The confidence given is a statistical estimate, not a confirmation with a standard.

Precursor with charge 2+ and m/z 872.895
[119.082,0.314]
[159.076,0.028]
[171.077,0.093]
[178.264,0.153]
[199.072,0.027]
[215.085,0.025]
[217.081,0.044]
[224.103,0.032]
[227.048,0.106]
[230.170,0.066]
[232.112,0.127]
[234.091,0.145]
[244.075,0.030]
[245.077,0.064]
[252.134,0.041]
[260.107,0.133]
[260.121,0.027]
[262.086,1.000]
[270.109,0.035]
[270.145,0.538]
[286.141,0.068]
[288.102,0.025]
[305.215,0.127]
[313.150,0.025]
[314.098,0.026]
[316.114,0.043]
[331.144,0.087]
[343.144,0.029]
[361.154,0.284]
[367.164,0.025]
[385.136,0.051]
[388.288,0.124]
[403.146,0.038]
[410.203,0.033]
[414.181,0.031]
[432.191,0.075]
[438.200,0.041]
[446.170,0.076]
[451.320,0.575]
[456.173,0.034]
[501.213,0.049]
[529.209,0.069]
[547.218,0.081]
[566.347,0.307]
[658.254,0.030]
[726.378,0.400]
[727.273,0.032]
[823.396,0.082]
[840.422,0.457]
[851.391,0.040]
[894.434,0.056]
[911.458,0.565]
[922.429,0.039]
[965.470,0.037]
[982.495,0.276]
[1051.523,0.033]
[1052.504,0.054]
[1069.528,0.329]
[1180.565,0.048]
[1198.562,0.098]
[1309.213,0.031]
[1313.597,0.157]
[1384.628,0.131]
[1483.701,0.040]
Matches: {"TC(+57.02)VADESAANC(+57.02)DK(+304.21)": 0.99}
Theoretical neutral mass: 1743.7728 Da; Share of listed intensity explained: 76%; Cleavages seen: 11 of 12; Source protein: Albumin (Alb, P07724); Position in protein: 76-88; Observed mass: 1743.775 Da
Identified fragments:
mz,ion
451.320,y1
566.347,y2
726.378,y3
840.422,y4
911.458,y5
982.495,y6
1069.528,y7
1198.562,y8
1313.597,y9
1384.628,y10
1483.701,y11
262.086,b2
361.154,b3
432.191,b4
547.218,b5
823.396,y4-NH3
894.434,y5-NH3
965.470,y6-NH3
1051.523,y7-H2O
1052.504,y7-NH3
1180.565,y8-H2O
244.075,b2-H2O
343.144,b3-H2O
414.181,b4-H2O
529.209,b5-H2O
658.254,b6-H2O
234.091,a2
159.076,internal SA
199.072,internal ES-H2O
217.081,internal ES
232.112,internal C(+57.02)V-CO
245.077,internal DE
260.107,internal C(+57.02)V
286.141,internal VAD
316.114,internal ADE
331.144,internal C(+57.02)VA
403.146,internal ADES
446.170,internal C(+57.02)VAD
305.215,intact tag

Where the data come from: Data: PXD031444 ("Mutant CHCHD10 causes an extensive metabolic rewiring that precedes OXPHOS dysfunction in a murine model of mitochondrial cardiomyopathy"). Biological source: Mus musculus. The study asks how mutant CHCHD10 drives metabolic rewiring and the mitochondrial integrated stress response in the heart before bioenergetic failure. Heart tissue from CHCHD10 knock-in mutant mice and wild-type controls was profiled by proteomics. Experimental condition: material: heart. The digestion used trypsin. Acquisition details: instrument Orbitrap Fusion Lumos, fragmentation HCD.